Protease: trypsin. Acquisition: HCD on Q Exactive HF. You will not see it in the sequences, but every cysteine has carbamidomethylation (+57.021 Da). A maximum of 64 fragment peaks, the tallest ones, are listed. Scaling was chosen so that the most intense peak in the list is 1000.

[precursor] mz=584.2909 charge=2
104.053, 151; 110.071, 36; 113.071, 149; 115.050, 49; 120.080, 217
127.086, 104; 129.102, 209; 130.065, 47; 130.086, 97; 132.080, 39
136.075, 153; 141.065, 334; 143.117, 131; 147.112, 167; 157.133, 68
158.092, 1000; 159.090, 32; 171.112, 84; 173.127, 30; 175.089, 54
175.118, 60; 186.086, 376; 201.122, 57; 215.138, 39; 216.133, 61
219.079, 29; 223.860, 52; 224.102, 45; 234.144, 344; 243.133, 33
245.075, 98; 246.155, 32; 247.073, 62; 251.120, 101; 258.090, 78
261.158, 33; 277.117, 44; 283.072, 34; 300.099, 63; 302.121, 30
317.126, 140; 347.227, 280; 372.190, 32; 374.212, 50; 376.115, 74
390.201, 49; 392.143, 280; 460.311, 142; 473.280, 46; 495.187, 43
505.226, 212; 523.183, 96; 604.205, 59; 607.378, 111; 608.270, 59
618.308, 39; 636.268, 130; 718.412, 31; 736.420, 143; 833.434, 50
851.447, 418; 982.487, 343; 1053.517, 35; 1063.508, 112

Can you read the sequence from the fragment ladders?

The 2+ precursor at m/z 584.2909 corresponds to a neutral mass of 1166.567 Da.

y series from the C-terminal end, starting value H2O + H+ (19.018):
y1 147.112: +128.094 = K
y2 234.144: +87.032 = S
y3 347.227: +113.083 = L/I
y4 460.311: +113.084 = L/I
y5 607.378: +147.067 = F
y6 736.420: +129.042 = E
y7 851.447: +115.027 = D
y8 982.487: +131.040 = M
y9 1053.517: +71.030 = A
From the end of the y ladder to the whole peptide (MH+): 114.06 = N

b ladder, read from the N-terminal end, beginning with a proton (1.007):
b2 186.086: +185.079 = possibly A + N, or G + Q (order not shown)
b3 317.126: +131.040 = M

The matched peptide reads NAMDEFLISK and has a calculated mass of 1166.564 Da. These steps cannot tell L from I.

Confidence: 99%
Peak identities: 104.05 immonium M | 120.08 immonium F | 129.10 y1-H2O | 130.09 y1-NH3 | 147.11 y1 | 158.09 a2 | 173.13 int. IS-CO | 186.09 b2 | 201.12 int. IS | 216.13 y2-H2O | 219.08 int. MD-CO | 234.14 y2 | 245.08 int. DE | 247.07 int. MD | 261.16 int. FL | 277.12 int. EF | 300.10 b3-NH3 | 317.13 b3 | 347.23 y3 | 372.19 int. EFL-H2O | 376.12 int. MDE | 390.20 int. EFL | 392.14 int. DEF | 460.31 y4 | 505.23 int. DEFL | 523.18 int. MDEF | 607.38 y5 | 718.41 y6-H2O | 736.42 y6 | 833.43 y7-H2O | 851.45 y7 | 982.49 y8 | 1053.52 y9